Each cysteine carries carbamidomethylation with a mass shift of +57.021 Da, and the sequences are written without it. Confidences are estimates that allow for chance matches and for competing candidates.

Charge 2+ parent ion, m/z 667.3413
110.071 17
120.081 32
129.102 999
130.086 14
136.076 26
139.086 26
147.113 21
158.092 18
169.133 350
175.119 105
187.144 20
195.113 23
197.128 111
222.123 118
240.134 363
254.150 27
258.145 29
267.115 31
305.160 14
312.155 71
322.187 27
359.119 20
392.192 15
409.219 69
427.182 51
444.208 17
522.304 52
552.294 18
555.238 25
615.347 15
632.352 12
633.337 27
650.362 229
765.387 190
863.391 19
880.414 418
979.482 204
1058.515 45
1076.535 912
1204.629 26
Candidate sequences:
* EKPVDDQLSFR (prob. 0.99)
Modified residues: none; Calculated monoisotopic mass: 1332.6674 Da; Error: +0.5 ppm; Matched intensity: 72%
Assigned peaks:
110.071 17 unknown
120.081 32 imm(F)
129.102 999 unknown
130.086 14 unknown
136.076 26 unknown
139.086 26 unknown
147.113 21 unknown
158.092 18 y1-NH3
169.133 350 internal PV-CO
175.119 105 y1
187.144 20 unknown
195.113 23 unknown
197.128 111 internal PV
222.123 118 unknown
240.134 363 b2-H2O
254.150 27 unknown
258.145 29 b2
267.115 31 unknown
305.160 14 y2-NH3
312.155 71 internal PVD
322.187 27 y2
359.119 20 internal DDQ
392.192 15 y3-NH3
409.219 69 y3
427.182 51 internal PVDD
444.208 17 internal DQLS
522.304 52 y4
552.294 18 unknown
555.238 25 internal PVDDQ
615.347 15 unknown
632.352 12 y5-H2O
633.337 27 y5-NH3
650.362 229 y5
765.387 190 y6
863.391 19 y7-NH3
880.414 418 y7
979.482 204 y8
1058.515 45 y9-H2O
1076.535 912 y9
1204.629 26 y10

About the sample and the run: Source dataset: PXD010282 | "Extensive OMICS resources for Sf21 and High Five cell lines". Species listed for the study: Spodoptera frugiperda and Trichoplusia ni. Recorded for this sample: strain: Sf21; material: cells; extract: tryptic peptides, high pH reversed-phase prefractionated; method: MaxQuant Andromeda peak list, HCD FTMS. Peptides were generated by digestion with trypsin. Processing: isotope clusters collapsed and converted to charge 1; other peaks left as measured.